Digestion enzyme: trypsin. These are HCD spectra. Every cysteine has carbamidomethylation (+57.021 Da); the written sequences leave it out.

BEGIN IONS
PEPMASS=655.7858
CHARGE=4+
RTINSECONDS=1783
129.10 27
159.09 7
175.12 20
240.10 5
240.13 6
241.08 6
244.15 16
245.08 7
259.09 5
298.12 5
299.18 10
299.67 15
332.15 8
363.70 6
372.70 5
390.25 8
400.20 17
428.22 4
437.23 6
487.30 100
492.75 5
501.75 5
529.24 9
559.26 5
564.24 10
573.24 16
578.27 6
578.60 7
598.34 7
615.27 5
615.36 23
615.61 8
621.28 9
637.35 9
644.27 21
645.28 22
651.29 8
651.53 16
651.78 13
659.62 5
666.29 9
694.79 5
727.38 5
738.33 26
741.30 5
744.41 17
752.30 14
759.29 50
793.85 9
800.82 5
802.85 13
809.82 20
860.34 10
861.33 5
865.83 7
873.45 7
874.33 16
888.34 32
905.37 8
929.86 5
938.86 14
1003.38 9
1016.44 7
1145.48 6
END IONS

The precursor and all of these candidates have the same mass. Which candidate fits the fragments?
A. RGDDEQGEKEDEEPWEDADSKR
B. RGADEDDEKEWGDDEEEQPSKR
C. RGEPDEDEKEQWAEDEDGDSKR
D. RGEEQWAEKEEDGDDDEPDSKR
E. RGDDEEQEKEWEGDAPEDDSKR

B

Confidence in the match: confident, 99%
Fragment annotation: 175.12 (y(1)) | 390.25 (y(3)) | 487.30 (y(4)) | 244.15 (y(4)^2) | 615.36 (y(5)) | 744.41 (y(6)) | 372.70 (y(6)^2) | 873.45 (y(7)) | 437.23 (y(7)^2) | 501.75 (y(8)^2) | 559.26 (y(9)^2) | 645.28 (y(11)^2) | 738.33 (y(12)^2) | 802.85 (y(13)^2) | 578.27 (y(14)^3) | 621.28 (y(15)^3) | 659.62 (y(16)^3) | 400.20 (b(4)) | 529.24 (b(5)) | 644.27 (b(6)) | 759.29 (b(7)) | 888.34 (b(8)) | 1016.44 (b(9)) | 1145.48 (b(10)) | 573.24 (b(10)^2) | 666.29 (b(11)^2) | 694.79 (b(12)^2) | 752.30 (b(13)^2) | 809.82 (b(14)^2) | 938.86 (b(16)^2) | 1003.38 (b(17)^2) | 598.34 (y(5)-NH3) | 299.18 (y(5)-H2O^2) | 299.67 (y(5)-NH3^2) | 727.38 (y(6)-NH3) | 363.70 (y(6)-H2O^2) | 428.22 (y(7)-H2O^2) | 492.75 (y(8)-H2O^2) | 793.85 (y(13)-H2O^2) | 564.24 (b(10)-H2O^2) | 800.82 (b(14)-H2O^2) | 865.83 (b(15)-NH3^2) | 929.86 (b(16)-H2O^2) | 860.34 (a(8)) | 651.29 (p-H2O^4) | 651.53 (p-NH3^4) | 241.08 (int EE-H2O) | 245.08 (int DE) | 259.09 (int EE) | 159.09 (Imm-W) | 578.60 (y(14)^3 13C) | 651.78 (p-NH3^4 13C)